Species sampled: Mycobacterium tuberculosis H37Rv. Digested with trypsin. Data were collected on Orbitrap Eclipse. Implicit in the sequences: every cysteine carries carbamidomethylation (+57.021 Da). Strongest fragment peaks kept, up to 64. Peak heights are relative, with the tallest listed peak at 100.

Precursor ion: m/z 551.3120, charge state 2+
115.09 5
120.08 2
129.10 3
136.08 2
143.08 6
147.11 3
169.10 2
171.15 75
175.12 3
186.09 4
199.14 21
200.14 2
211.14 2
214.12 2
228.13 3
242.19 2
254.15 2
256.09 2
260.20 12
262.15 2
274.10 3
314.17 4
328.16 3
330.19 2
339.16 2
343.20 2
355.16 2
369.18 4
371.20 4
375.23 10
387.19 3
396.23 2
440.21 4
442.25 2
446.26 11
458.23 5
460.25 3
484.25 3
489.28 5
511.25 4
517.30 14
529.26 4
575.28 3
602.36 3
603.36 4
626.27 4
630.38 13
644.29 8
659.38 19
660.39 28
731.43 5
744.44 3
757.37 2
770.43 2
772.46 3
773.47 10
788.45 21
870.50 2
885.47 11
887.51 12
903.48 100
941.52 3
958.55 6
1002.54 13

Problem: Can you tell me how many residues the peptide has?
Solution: A total of 11 residues.

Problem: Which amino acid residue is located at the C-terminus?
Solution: It is lysine (K).

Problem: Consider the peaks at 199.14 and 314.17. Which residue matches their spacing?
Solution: Observed difference: 115.03. Matching residue: aspartate (D). Residue mass: 115.03.

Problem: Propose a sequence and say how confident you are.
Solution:
1. VVDGTLAADLK | confident

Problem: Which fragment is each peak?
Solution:
- y9, 903.48
- a2, 171.15
- b2, 199.14
- y8, 788.45
- y5, 517.30
- y10, 1002.54
- y6, 630.38
- y2, 260.20
- y9-18, 885.47
- y4, 446.26
- y3, 375.23
- y7, 731.43
- b3, 314.17
- b4, 371.20
- y1-18, 129.10
- int(DGT), 274.10
- y1, 147.11
- int(DGTL), 387.19
- int(DGT-18), 256.09
- y8-18, 770.43
- a4, 343.20
- y2-18, 242.19
Another precursor seems to contribute: AAANLGINLSR (2+), giving b2 143.08, y1 175.12, b3 214.12, y2 262.15, y4 489.28, y5 602.36, y6 659.38, y7 772.46